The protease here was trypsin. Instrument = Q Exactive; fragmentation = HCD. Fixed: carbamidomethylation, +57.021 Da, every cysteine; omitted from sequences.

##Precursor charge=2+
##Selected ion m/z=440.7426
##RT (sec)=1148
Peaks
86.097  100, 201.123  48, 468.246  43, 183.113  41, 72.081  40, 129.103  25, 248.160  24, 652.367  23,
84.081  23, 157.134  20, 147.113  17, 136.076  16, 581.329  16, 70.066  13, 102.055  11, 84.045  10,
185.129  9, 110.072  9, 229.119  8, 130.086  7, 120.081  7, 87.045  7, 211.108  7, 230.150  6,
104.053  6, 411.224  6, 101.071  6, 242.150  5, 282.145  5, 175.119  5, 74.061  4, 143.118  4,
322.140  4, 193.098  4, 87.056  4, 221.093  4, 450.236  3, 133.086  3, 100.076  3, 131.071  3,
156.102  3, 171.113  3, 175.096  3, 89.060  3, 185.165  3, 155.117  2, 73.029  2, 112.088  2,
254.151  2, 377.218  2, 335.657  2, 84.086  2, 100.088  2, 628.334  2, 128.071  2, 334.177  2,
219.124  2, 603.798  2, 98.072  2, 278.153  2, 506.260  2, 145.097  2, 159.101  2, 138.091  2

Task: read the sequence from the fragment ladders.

Precursor m/z = 440.7426, charge = 2+, neutral mass = 879.471 Da.

y series, C-terminal residue first, counted from water plus a proton (19.018):
y1 147.113: +128.095 = K
y2 248.160: +101.047 = T
y3 411.224: +163.064 = Y
y4 468.246: +57.022 = G
y5 581.329: +113.083 = L/I
y6 652.367: +71.038 = A
Last y ion to whole peptide (MH+): 228.11 = a gap that may be D + L/I, or E + V, or M + P (this step gives no order)

Putting the steps together: <gap 228.11>ALGYTK. This is not a full sequence. Each L may be isoleucine.

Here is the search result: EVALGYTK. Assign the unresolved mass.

228.11: EV, 228.111 by calculation
Peptide mass: 879.470 Da (calculated).

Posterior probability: 99%
Marked peaks: imm L/I = 86.097, a2 = 201.123, y4 = 468.246, imm V = 72.081, y1-H2O = 129.103, y2 = 248.160, y6 = 652.367, imm K-NH3 = 84.081, int AL-CO = 157.134, y1 = 147.113, imm Y = 136.076, y5 = 581.329, a1 = 102.055, imm E-H2O = 84.045, int AL = 185.129, b2 = 229.119, y1-NH3 = 130.086, b2-H2O = 211.108, y2-H2O = 230.150, y3 = 411.224, int ALG = 242.150, b3-H2O = 282.145, imm T = 74.061, int VA-CO = 143.118, int GYT = 322.140, int GY-CO = 193.098, int GY = 221.093, y4-H2O = 450.236, int VA = 171.113, int LGY = 334.177